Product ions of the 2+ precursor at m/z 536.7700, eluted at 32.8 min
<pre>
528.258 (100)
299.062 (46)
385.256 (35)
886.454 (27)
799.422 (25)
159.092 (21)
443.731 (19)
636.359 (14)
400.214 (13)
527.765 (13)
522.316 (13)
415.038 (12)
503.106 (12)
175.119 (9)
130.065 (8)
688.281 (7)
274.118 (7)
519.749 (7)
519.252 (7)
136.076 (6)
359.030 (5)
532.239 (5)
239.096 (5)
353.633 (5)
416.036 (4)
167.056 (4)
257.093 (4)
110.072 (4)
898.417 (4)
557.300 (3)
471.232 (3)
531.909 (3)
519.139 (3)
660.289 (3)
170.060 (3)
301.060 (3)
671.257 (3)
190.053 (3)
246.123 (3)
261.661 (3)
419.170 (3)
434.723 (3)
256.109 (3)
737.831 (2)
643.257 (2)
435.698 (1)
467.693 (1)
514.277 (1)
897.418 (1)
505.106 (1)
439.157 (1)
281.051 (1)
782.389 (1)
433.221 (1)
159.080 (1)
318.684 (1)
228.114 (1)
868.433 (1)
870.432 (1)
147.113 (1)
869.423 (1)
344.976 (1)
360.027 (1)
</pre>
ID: WSYNHPIR - 0.99
Modified residues: none
Elemental formula: C50H69N15O12
Precursor neutral mass: 1071.525 Da
Residues the ladder does not order: P6-I7
Ions assigned:
175.12	y1
385.26	y3
522.32	y4
261.66	y4++
636.36	y5
318.68	y5++
799.42	y6
400.21	y6++
886.45	y7
443.73	y7++
274.12	b2
688.28	b5
898.42	b7
782.39	y6-NH3
869.42	y7-NH3
434.72	y7-H2O++
256.11	b2-H2O
419.17	b3-H2O
671.26	b5-NH3
246.12	a2
660.29	a5
870.43	a7
527.77	parent-H2O++
528.26	parent-NH3++
110.07	immonium H
136.08	immonium Y
159.09	immonium W

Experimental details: Sample species: Homo sapiens. Fragmentation | HCD.